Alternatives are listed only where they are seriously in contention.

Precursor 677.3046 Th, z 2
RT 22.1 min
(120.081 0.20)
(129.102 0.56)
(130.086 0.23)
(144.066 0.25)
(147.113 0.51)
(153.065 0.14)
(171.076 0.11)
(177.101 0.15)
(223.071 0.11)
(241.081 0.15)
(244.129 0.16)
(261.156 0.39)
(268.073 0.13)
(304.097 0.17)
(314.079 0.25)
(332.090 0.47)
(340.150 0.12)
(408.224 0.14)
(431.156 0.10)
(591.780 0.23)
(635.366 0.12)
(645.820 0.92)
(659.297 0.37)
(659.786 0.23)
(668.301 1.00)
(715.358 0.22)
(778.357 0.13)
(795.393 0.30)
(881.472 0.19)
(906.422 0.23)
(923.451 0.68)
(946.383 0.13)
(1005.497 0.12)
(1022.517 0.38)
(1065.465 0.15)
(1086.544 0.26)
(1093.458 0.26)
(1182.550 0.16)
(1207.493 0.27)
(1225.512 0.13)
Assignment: [+42.0106]-EC[+57.0215]VQC[+57.0215]RAFNK
Estimated probability: 99%
Molecular formula: C55H88N18O18S2
Calculated monoisotopic mass: 1352.5965 Da
Intensity explained: 70%
Bond coverage: 8 of 9
From protein: Integrin beta-1 (ITGB1, P05556)
Organism: Homo sapiens
Annotation: 120.081: Imm-F, 129.102: y1-H2O, 130.086: y1-NH3, 144.066: a1, 147.113: y1, 244.129: y2-NH3, 261.156: y2, 304.097: a2, 314.079: b2-H2O, 332.090: b2, 408.224: y3, 431.156: b3, 591.780: y9^2, 635.366: y5, 668.301: parent-H2O^2, 778.357: y6-NH3, 795.393: y6, 906.422: y7-NH3, 923.451: y7, 946.383: b7, 1005.497: y8-NH3, 1022.517: y8, 1065.465: a8, 1093.458: b8, 1182.550: y9, 1207.493: b9

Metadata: Organism of origin: Homo sapiens. Proteins were digested with trypsin. Which fragmentation method? HCD.